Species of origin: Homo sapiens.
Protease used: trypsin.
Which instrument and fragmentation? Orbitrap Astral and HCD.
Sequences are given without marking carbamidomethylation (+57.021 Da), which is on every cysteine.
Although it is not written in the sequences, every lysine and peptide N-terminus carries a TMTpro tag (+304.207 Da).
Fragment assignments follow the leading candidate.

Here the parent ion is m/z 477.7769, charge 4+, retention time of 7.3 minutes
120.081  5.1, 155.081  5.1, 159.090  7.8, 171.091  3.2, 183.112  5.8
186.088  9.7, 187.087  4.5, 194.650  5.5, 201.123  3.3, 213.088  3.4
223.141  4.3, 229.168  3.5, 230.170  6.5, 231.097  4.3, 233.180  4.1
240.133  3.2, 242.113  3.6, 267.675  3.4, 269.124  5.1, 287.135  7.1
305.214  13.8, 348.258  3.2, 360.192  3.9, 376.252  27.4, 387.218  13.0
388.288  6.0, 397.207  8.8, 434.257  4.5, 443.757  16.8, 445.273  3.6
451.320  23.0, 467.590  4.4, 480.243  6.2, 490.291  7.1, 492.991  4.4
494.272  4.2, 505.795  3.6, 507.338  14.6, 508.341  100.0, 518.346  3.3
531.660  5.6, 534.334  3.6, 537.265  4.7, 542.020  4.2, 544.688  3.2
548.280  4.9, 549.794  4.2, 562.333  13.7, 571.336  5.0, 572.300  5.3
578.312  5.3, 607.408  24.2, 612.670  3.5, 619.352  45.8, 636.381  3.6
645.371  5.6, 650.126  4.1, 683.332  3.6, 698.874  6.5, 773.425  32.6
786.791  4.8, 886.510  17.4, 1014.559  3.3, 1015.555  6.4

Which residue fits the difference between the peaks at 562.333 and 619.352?
They sit 57.019 apart, and that matches glycine (G) (residue mass 57.021).

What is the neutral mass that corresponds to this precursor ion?
The value is 1907.078 Da, the product of (m/z − 1.00728) and 4.

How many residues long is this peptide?
13 residues.

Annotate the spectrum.
internal-GP (155.081), W immonium (159.090), internal-GQ (186.088), internal-ET-H2O (213.088), internal-ET (231.097), internal-TGQ-H2O (269.124), internal-TGQ (287.135), tag ion (305.214), a1 (348.258), b1 (376.252), internal-PGLE (397.207), y1 (451.320), y2 (508.341), a2 (534.334), b2 (562.333), y3 (607.408), b3 (619.352), y10²⁺ (645.371), b5 (773.425), b6 (886.510), b7 (1015.555)

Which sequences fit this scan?
AWGPGLETGQVGK - near certain

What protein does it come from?
Filamin-C (FLNC, Q14315), residues 576 to 588.